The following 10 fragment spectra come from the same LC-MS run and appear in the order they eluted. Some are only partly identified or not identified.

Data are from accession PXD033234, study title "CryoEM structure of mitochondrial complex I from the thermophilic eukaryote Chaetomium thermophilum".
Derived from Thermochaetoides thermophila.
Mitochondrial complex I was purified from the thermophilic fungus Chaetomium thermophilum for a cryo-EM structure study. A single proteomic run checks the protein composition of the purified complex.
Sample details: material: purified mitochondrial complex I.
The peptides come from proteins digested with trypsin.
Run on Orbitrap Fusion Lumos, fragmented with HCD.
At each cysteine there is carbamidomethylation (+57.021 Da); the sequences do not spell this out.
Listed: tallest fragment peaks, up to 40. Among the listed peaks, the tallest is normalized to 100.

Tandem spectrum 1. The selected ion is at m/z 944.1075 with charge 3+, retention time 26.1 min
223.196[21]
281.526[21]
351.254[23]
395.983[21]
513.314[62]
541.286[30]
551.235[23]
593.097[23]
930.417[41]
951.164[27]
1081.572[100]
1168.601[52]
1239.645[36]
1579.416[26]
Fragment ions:
y4	513.314
y9	1081.572
y9^2	541.286
y10 +S	1168.601
y11 +A	1239.645
b10	930.417
Top hit: APSQPSSSSTPSSDSSTASPSQQQPQIR, 60%; else anything else, 40%

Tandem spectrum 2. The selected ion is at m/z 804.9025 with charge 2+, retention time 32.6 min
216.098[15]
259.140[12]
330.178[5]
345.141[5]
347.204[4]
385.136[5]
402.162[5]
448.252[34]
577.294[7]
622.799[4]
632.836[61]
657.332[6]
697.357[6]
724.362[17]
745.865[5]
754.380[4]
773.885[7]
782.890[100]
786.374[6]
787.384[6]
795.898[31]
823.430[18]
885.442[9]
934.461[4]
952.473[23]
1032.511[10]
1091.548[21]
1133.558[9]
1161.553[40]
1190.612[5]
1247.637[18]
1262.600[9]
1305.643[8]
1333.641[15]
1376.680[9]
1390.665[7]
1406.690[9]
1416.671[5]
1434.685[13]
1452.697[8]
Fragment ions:
y3 +ATR	347.204
y4 +T	448.252
y5 +E	577.294
y6 +F	724.362
y7 +V	823.430
y8 +E	952.473
y11^2 +GVR	632.836
y12^2 +E	697.357
y13^2 +N	754.380
b2 +TN	216.098
b3 +E	345.141
b4 +G	402.162
b6 +VR	657.332
b7 +E	786.374
b8 +V	885.442
b9 +F	1032.511
b10 +E	1161.553
b11 +T	1262.600
b12 +A	1333.641
b13 +T	1434.685
y2-NH3	259.140
y3-NH3	330.178
y8-H2O	934.461
y9-NH3	1091.548
y10-NH3	1190.612
y11-NH3	1247.637
y12-NH3	1376.680
y13-NH3^2	745.865
b4-NH3	385.136
b11-H2O^2	622.799
b13-H2O	1416.671
a10	1133.558
a12	1305.643
a13	1406.690
prec-H2O^2	795.898
Top hit: TNEGVREVFETATR, 99%

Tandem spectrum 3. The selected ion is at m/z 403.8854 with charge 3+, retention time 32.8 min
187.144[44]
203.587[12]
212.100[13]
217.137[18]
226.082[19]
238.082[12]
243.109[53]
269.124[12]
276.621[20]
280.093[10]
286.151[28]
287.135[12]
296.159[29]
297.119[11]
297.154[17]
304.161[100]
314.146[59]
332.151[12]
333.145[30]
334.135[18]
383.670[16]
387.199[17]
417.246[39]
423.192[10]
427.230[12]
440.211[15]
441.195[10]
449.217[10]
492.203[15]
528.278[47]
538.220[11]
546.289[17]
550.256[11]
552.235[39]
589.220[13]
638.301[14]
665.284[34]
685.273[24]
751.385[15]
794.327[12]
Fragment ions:
y3 +PDR	387.199
y5 +NH	638.301
y6 +L	751.385
y9-NH3^2	546.289
a2	187.144
Top hit: TLMLLNHPDR, 90%

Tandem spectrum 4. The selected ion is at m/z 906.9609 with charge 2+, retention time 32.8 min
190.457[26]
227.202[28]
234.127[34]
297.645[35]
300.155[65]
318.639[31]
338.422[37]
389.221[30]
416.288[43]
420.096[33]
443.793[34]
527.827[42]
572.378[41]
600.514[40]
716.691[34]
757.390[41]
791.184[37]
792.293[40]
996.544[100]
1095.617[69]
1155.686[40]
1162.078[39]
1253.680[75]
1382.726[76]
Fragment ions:
y4	416.288
y6 +GV	572.378
y10	996.544
y11 +V	1095.617
y13 +GT	1253.680
y14 +E	1382.726
y15^2 +M	757.390
b3 +AVE	300.155
Top hit: AVEMEGTVTGEHGVGLVK, 90%

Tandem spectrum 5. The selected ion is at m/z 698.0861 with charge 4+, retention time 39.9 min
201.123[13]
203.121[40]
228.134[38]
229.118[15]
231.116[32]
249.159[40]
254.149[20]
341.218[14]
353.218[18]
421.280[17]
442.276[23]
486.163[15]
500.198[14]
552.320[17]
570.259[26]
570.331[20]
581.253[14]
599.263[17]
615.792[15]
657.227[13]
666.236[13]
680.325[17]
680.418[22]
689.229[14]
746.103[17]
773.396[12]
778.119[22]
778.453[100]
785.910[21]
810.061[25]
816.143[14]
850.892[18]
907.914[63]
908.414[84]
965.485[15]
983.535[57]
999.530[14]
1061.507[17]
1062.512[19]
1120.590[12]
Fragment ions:
y4	442.276
y7 +AME	773.396
y9 +PI	983.535
y10 +H	1120.590
y14^2	785.910
y17^2 +EMV	965.485
b2 +MV	231.116
a2	203.121
Top hit: MVM(ox)PGDNVEMVAEIHHPIAMEPGLR, 70%; else MVMPGDNVEM(ox)VAEIHHPIAMEPGLR, 15%; else M(ox)VMPGDNVEMVAEIHHPIAMEPGLR, 5%
Localization is not certain.

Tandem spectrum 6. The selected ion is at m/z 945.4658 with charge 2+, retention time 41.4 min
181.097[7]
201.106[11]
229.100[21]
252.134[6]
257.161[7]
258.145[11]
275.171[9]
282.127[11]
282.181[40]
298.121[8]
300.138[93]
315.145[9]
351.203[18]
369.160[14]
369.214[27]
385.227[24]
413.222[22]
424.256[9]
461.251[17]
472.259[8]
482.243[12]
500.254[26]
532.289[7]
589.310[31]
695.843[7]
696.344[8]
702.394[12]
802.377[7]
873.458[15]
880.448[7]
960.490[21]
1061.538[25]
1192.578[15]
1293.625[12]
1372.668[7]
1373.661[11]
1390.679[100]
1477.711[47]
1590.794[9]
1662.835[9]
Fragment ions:
y2 +QK	275.171
y3 +W	461.251
y4 +A	532.289
y5 +G	589.310
y6 +I	702.394
y8 +GN	873.458
y9 +S	960.490
y10 +T	1061.538
y11 +M	1192.578
y12 +T	1293.625
y13 +P	1390.679
y13^2	695.843
y14 +S	1477.711
y15 +L	1590.794
b2 +MP	229.100
b3 +A	300.138
b4 +L	413.222
b5 +S	500.254
y2-H2O	257.161
y2-NH3	258.145
y13-H2O	1372.668
y13-NH3	1373.661
b3-H2O	282.127
b5-H2O	482.243
a2	201.106
a4	385.227
a5	472.259
int(PAL)	282.181
int(WQ)	315.145
int(PALS)	369.214
y13^2 13C	696.344
Top hit: MPALSPTMTSGNIGAWQK, 99%

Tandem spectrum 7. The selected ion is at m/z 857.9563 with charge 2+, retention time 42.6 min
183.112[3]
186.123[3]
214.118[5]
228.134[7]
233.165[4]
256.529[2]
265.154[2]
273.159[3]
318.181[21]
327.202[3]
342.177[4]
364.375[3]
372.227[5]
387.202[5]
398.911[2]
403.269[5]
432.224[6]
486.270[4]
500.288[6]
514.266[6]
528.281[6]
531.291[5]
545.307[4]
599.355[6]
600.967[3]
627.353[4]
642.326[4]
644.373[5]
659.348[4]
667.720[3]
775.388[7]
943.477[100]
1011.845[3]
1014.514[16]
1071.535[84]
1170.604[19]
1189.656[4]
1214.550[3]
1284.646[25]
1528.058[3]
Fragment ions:
y8	775.388
y10 +PA	943.477
y11 +A	1014.514
y12 +G	1071.535
y13 +V	1170.604
y14 +N	1284.646
b3 +IGF	318.181
b5 +IN	545.307
b6 +V	644.373
b5-NH3	528.281
b6-NH3	627.353
int(NV-CO)	186.123
int(NV)	214.118
int(IN)	228.134
int(INV)	327.202
int(NVGA)	342.177
int(GFIN)	432.224
Top hit: IGFINVGAPAGGMNAAVR, 90%

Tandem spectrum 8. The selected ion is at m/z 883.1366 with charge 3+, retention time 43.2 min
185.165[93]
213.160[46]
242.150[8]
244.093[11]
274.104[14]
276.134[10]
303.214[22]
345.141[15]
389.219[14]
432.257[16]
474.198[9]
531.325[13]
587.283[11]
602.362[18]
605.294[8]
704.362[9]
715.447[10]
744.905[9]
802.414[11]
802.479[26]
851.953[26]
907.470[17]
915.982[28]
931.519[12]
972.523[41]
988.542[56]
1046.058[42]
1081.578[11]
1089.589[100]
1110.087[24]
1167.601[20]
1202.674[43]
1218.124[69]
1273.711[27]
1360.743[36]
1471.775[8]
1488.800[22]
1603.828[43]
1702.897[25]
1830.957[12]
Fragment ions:
y2 +KR	303.214
y3 +E	432.257
y4 +V	531.325
y5 +A	602.362
y6 +L	715.447
y7 +S	802.479
y8 +E	931.519
y9 +G	988.542
y10 +T	1089.589
y11 +I	1202.674
y12 +A	1273.711
y13 +S	1360.743
y14 +Q	1488.800
y14^2	744.905
y15 +D	1603.828
y15^2	802.414
y16 +V	1702.897
y16^2	851.953
y17 +Q	1830.957
y17^2	915.982
y18^2 +L	972.523
y19^2 +F	1046.058
y20^2 +A	1081.578
y21^2 +G	1110.087
y22^2 +D	1167.601
y23^2 +T	1218.124
b2 +IV	213.160
b7	704.362
y14-NH3	1471.775
y17-NH3^2	907.470
a2	185.165
int(LQ)	242.150
int(DQ)	244.093
int(TDG)	274.104
int(GAF)	276.134
int(TDGA)	345.141
int(FLQ)	389.219
Top hit: IVTDGAFLQVDQSAITGESLAVEKR, 99%

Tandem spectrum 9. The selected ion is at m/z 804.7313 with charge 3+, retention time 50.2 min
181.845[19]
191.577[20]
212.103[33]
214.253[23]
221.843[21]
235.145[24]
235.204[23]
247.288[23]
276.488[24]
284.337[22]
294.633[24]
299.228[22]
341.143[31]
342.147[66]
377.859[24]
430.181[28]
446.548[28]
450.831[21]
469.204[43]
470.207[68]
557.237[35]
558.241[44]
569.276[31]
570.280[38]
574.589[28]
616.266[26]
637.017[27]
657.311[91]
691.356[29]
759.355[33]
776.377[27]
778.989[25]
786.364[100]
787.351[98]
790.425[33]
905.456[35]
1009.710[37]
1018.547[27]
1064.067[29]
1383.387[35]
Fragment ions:
y6	691.356
y7 +V	790.425
y8 +D	905.456
y9 +I	1018.547
a2	235.145
Top hit: VYPEEM(ox)ISTGISAIDVMNSIAR, 60%; else anything else, 40%

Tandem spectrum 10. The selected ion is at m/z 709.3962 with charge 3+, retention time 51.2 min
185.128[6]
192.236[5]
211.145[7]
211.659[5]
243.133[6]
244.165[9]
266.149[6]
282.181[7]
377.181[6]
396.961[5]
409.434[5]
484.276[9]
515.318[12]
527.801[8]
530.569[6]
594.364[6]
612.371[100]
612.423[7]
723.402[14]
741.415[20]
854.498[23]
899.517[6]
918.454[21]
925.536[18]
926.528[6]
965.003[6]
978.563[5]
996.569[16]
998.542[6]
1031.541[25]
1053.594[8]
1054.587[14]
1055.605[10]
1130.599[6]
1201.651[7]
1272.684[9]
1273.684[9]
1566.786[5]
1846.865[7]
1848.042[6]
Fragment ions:
y5	515.318
y6 +P	612.371
y7 +E	741.415
y8 +L	854.498
y9 +A	925.536
y10 +A	996.569
b8	918.454
b9 +I	1031.541
b10 +V	1130.599
b11 +A	1201.651
b12 +A	1272.684
y6-H2O	594.364
y7-H2O	723.402
y10-H2O	978.563
y19-NH3^2	998.542
int(AI)	185.128
int(LE)	243.133
int(PPA)	266.149
int(PAL)	282.181
b12 13C	1273.684
Top hit: LKDVFDEAIVAALEPPALSK, 90%